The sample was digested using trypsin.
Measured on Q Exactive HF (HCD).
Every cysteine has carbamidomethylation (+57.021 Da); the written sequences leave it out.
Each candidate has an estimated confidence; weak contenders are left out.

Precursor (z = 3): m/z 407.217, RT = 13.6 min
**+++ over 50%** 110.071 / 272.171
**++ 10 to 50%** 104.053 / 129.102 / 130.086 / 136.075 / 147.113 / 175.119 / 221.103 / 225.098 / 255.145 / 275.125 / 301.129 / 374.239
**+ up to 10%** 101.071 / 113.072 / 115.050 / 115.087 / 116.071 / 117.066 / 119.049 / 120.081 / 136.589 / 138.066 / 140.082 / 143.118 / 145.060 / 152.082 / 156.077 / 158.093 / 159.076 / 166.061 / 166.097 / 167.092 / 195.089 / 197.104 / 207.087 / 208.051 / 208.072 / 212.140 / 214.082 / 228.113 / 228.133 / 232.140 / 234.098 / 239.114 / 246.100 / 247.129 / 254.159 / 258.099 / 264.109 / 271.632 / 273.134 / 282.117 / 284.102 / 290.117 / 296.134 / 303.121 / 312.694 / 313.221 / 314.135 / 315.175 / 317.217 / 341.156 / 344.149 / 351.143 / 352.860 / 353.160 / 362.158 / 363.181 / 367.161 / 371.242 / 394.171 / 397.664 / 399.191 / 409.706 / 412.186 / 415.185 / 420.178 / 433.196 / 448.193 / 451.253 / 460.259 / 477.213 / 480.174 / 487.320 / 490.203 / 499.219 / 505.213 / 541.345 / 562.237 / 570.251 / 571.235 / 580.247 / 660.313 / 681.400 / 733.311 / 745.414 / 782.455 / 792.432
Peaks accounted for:
110.07: imm H
129.10: y1-H2O
130.09: y1-NH3
136.08: imm Y
147.11: y1
228.13: internal IGG
273.13: a2
296.13: internal HTG
301.13: b2
312.69: y6(2+)
317.22: y3
352.86: y10(3+)
367.16: b6(2+)
374.24: y4
420.18: b3-H2O
433.20: internal HHTG
451.25: y9-H2O(2+)
460.26: y9(2+)
487.32: y5
681.40: y7
733.31: b6
782.46: y8
Peptide: YHHTGHIGGIK
Reliability: very high, 99%
Modified residues: none
Elemental formula: C55H82N18O14
Intensity explained: 40%
Bond coverage: 9 of 10
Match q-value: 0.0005
Precursor neutral mass: 1218.629 Da
Peptide ends: one end was not made by the enzyme
Residues the ladder does not order: G9-I10